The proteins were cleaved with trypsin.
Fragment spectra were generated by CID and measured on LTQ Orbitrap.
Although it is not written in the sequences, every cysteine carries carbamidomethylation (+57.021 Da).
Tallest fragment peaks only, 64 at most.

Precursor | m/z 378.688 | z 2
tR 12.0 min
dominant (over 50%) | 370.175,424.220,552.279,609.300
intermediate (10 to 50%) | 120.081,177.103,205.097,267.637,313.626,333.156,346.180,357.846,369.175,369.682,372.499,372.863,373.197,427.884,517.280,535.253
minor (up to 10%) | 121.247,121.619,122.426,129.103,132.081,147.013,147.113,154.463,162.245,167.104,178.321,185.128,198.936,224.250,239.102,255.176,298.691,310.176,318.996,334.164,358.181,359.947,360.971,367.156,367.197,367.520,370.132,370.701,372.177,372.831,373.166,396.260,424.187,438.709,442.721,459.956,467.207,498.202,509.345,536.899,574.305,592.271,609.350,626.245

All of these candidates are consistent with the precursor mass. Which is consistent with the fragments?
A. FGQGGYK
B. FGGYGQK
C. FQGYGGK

Candidate A, FGQGGYK. Matches among the b and y ions: 8 for A, 4 for B and 4 for C.

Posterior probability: 0.99
Peak assignments: 120.081 is immonium F; 129.103 is y1-H2O; 147.113 is y1; 177.103 is a2; 205.097 is b2; 310.176 is y2; 333.156 is b3; 367.197 is y3; 369.682 is parent-H2O²⁺; 370.175 is parent-NH3²⁺; 424.220 is y4; 535.253 is y5-NH3; 552.279 is y5; 592.271 is y6-NH3; 609.300 is y6